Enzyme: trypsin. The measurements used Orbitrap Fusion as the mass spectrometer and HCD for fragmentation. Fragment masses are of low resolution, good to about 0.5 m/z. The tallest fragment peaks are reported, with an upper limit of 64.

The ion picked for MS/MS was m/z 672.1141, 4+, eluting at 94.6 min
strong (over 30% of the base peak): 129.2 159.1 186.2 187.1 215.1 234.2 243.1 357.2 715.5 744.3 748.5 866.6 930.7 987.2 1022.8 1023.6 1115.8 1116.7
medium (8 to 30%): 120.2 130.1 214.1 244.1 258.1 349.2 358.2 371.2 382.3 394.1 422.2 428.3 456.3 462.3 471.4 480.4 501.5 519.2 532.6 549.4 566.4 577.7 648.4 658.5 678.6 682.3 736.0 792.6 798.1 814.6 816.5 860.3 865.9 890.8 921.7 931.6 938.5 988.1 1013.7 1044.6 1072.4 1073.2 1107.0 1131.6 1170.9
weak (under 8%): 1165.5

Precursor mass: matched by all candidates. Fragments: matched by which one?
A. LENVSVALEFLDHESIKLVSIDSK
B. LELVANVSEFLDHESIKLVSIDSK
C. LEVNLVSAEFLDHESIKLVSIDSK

A

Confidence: firm, 99%
Marked peaks:
- immonium F, 120.2
- y1-H2O, 129.2
- a2, 215.1
- y2, 234.2
- b2, 243.1
- y3, 349.2
- b3, 357.2
- b3 isotope, 358.2
- a4, 428.3
- b4, 456.3
- y4, 462.3
- y5, 549.4
- y6, 648.4
- y12(2+), 678.6
- y18(3+), 682.3
- y19(3+), 715.5
- y13(2+), 736.0
- y20(3+), 744.3
- y14(2+), 792.6
- y15(2+), 865.9
- y16-H2O(2+), 921.7
- y16(2+), 930.7
- b9-NH3, 938.5
- y17(2+), 987.2
- y18(2+), 1022.8
- y19(2+), 1072.4
- y20(2+), 1115.8
- y21(2+), 1165.5